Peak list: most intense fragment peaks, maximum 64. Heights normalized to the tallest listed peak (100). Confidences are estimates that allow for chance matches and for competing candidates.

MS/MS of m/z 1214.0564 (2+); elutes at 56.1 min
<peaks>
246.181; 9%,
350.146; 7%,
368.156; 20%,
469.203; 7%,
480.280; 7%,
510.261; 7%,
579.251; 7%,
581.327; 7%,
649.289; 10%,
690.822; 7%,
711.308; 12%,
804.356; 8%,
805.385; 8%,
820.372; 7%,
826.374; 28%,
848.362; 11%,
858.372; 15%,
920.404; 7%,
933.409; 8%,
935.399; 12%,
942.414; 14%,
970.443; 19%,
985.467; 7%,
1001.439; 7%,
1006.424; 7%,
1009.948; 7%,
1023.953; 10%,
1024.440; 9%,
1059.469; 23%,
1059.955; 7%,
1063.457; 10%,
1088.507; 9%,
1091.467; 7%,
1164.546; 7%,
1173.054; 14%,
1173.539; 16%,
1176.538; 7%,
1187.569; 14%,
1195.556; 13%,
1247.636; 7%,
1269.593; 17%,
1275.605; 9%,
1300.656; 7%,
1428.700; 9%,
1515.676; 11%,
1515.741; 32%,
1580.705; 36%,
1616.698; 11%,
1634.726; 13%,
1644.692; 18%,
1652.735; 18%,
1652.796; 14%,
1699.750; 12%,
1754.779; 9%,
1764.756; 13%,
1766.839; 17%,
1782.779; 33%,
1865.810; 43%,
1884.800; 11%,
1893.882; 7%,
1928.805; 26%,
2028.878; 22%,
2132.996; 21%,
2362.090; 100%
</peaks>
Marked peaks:
- 246.181: y2
- 480.280: y4
- 581.327: y5
- 368.156: b3
- 469.203: b4
- 711.308: b6
- 848.362: b7
- 935.399: b8
- 1063.457: b9
- 1176.538: b10
- 1275.605: b11
- 1644.692: b14
- 858.372: b15++
- 1091.467: b19++
- 1088.507: y10-CH4SO
- 1187.569: y11-CH4SO
- 1300.656: y12-CH4SO
- 1515.741: y14-CH4SO
- 1652.796: y15-CH4SO
- 1766.839: y16-CH4SO
- 350.146: b3-H2O
- 579.251: b5-H2O
- 1580.705: b14-CH4SO
- 1782.779: b16-CH4SO
- 820.372: a7
- 1616.698: a14
Top candidate: TEHTQNHSQIVM[+15.9949]AEAMTYAVK with a sodium ion in place of a proton (+21.982 Da); the site is not settled, 0.85; or another sequence or form, 0.15
Precursor neutral mass: 2426.098 Da

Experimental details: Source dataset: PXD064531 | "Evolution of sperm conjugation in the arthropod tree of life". Sample details: organism: Cuerna striata; material: spermatostyles (pooled from several males); extract: SDS-PAGE gel slice, in-gel tryptic digest; fraction: gel slice 3. The protein sample was treated with trypsin for digestion. Acquisition was done on Orbitrap Fusion Lumos.